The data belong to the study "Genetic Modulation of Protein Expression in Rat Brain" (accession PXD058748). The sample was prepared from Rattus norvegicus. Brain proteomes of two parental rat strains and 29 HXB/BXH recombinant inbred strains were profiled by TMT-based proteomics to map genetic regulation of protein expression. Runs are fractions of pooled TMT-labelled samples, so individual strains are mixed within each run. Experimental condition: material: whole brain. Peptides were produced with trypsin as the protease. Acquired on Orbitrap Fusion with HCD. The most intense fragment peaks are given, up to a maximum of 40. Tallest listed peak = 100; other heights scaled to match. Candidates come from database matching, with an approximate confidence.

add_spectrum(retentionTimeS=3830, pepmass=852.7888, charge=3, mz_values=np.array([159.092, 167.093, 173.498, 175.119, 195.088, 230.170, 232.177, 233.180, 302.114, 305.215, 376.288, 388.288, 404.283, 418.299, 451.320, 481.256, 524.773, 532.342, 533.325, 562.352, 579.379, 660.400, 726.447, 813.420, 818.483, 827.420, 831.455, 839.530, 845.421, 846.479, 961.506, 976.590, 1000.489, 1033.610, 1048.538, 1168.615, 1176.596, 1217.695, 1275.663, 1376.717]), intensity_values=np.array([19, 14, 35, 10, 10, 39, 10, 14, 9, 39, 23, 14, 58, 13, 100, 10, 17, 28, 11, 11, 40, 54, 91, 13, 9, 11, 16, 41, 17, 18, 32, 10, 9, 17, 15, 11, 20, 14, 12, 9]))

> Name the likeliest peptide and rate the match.
#1 (+304.21)-VQQWDSQVTM(+15.99)GHLFQK(+304.21) [99%]

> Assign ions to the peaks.
159.092 (W immonium); 167.093 (internal GH-CO); 195.088 (internal GH); 302.114 (internal WD); 305.215 (whole tag); 376.288 (a1); 404.283 (b1); 451.320 (y1); 532.342 (b2); 562.352 (y2-NH3); 579.379 (y2); 660.400 (b3); 726.447 (y3); 818.483 (a4); 831.455 (parent-CH4SO+++); 839.530 (y4); 846.479 (b4); 961.506 (b5); 976.590 (y5); 1033.610 (y6); 1048.538 (b6); 1176.596 (b7); 1217.695 (y8-CH4SO); 1275.663 (b8); 1376.717 (b9)

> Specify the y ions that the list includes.
y1, y2, y3, y4, y5 and y6.

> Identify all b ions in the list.
b1, b2, b3, b4, b5, b6, b7, b8 and b9.